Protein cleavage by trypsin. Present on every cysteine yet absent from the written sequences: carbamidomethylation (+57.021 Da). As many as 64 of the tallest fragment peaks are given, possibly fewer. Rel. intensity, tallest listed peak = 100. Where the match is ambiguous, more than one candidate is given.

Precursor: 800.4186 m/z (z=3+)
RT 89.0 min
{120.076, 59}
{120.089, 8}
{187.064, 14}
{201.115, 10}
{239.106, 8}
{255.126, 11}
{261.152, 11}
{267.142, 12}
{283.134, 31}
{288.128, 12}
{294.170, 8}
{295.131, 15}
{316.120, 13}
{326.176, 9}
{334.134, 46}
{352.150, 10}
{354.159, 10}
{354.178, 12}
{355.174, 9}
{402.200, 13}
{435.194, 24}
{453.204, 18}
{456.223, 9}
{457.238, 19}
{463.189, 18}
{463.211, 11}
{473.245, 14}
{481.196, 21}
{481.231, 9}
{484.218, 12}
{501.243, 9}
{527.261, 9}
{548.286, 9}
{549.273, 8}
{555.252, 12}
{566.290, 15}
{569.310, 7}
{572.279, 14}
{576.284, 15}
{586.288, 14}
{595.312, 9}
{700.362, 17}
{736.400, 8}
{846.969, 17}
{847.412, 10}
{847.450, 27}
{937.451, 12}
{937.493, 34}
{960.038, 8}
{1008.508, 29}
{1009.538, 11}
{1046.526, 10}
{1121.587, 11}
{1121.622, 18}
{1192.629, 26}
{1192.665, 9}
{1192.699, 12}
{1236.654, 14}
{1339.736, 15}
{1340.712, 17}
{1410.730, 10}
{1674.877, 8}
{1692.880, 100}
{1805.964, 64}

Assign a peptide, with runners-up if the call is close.
* EGFFILPANAFALAHTIEYFK	99%

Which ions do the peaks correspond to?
{"y_2+": 294.170, "y_3+": 457.238, "y_4+": 586.288, "y_7+": 937.493, "y_8+": 1008.508, "y_9+": 1121.587, "y_10+": 1192.629, "y_11+": 1339.736, "y_12+": 1410.730, "y_15+": 1692.880, "y_15++": 846.969, "y_16+": 1805.964, "y_17++": 960.038, "b_2+": 187.064, "b_3+": 334.134, "b_4+": 481.196, "y_15-H2O+": 1674.877, "b_3-H2O+": 316.120, "b_4-H2O+": 463.189, "b_5-H2O+": 576.284, "a_4+": 453.204, "int PAN": 283.134, "int PANA": 354.178, "int HTIE": 481.231, "int PANAF": 501.243, "int PANAFA": 572.279}

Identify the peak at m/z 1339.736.
The signal at m/z 1339.736 is annotated y_11+: the last 11 residues (FALAHTIEYFK), charge 1+.

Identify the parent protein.
dCTP deaminase (dcd, Q9ZKD0, Helicobacter pylori), residues 77 to 97.

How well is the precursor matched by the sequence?
The theoretical m/z is 800.4193, which gives an error of -0.9 ppm.

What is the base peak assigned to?
That's y_15+ at m/z 1692.880, in other words the last 15 residues (PANAFALAHTIEYFK), charge 1+.